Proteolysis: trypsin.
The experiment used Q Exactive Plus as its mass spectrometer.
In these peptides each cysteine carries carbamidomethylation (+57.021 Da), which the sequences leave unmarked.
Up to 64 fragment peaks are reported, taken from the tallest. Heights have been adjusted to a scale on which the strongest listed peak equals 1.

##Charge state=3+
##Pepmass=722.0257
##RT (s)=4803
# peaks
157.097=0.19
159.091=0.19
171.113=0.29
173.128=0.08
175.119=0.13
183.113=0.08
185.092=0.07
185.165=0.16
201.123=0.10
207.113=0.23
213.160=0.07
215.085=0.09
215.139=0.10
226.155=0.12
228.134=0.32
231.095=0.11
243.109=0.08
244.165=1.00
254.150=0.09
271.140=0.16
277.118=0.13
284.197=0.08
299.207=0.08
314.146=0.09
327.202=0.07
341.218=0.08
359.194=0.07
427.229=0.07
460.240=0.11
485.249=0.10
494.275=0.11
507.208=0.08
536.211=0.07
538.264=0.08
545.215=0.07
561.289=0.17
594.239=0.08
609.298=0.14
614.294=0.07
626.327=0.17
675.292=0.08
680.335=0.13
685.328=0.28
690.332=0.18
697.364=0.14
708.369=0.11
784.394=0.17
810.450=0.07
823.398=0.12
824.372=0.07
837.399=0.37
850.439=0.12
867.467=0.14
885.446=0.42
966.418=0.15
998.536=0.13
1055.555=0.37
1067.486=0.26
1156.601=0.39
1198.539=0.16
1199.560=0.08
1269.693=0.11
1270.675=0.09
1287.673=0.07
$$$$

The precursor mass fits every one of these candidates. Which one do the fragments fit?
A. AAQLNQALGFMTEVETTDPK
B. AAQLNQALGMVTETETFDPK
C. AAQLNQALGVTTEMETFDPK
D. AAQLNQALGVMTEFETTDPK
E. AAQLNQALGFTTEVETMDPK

D
How many b and y ions does each candidate match? 10 for A, 9 for B, 8 for C, 13 for D and 7 for E.

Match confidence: 0.99
Peak annotations:
244.165 y2
359.194 y3
460.240 y4
561.289 y5
690.332 y6
837.399 y7
1067.486 y9
1198.539 y10
271.140 b3
626.327 b6
697.364 b7
810.450 b8
867.467 b9
226.155 y2-H2O
609.298 b6-NH3
680.335 b7-NH3
850.439 b9-NH3
314.146 internal NQA
341.218 internal ALGV
427.229 internal AQLN
507.208 internal TEFE